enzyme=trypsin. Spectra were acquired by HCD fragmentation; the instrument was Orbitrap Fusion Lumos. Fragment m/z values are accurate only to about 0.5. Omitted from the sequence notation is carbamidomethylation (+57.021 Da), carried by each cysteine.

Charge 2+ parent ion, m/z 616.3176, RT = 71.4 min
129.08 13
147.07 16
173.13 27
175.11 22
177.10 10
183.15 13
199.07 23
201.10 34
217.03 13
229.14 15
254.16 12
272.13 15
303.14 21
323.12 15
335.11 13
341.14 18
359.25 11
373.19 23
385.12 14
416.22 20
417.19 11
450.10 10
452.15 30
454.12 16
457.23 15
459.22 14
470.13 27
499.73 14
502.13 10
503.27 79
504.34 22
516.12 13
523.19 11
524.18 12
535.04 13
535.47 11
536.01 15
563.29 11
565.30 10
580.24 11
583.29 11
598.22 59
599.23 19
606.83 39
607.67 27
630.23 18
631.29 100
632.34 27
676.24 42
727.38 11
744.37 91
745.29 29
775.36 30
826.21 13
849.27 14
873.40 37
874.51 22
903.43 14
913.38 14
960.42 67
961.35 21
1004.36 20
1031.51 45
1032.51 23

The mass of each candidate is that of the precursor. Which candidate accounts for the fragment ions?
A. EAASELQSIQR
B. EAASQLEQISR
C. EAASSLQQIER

A, EAASELQSIQR. The counts of b and y ions that match are 14 for A, 12 for B and 9 for C.

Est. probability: 0.99
Peak identities: {"173.13": "a2", "175.11": "y1", "201.10": "b2", "254.16": "b3-H2O", "272.13": "b3", "303.14": "y2", "341.14": "b4-H2O", "359.25": "b4", "416.22": "y3", "470.13": "b5-H2O", "503.27": "y4", "504.34": "y4 isotope", "583.29": "b6-H2O", "606.83": "precursor-H2O++", "631.29": "y5", "632.34": "y5 isotope", "727.38": "y6-NH3", "744.37": "y6", "745.29": "y6 isotope", "873.40": "y7", "874.51": "y7 isotope", "960.42": "y8", "961.35": "y8 isotope", "1031.51": "y9", "1032.51": "y9 isotope"}